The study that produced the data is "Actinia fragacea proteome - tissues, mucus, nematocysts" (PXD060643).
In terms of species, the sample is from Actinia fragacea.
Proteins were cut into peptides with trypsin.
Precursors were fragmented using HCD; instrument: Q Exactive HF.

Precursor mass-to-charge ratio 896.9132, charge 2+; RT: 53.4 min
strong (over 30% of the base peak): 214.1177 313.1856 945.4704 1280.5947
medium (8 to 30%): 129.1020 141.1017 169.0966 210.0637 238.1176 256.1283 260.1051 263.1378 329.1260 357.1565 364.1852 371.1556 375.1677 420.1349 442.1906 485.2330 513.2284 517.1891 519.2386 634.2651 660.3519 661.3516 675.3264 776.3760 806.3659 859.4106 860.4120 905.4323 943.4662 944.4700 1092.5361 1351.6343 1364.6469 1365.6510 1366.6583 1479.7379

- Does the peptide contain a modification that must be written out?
  No.

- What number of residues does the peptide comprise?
  17 residues.

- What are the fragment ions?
  519.2386 is y4, 675.3264 is y6, 806.3659 is y7, 905.4323 is y8, 1280.5947 is y11, 1351.6343 is y12, 169.0966 is b2, 256.1283 is b3, 442.1906 is b5, 513.2284 is b6, 129.1020 is y1-H2O, 238.1176 is b3-H2O, 141.1017 is a2, 485.2330 is a6, 371.1556 is int. PSAD

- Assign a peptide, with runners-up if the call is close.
  APSADAPMFVMGVNEEK (0.99)

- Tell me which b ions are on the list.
  b2, b3, b5 and b6.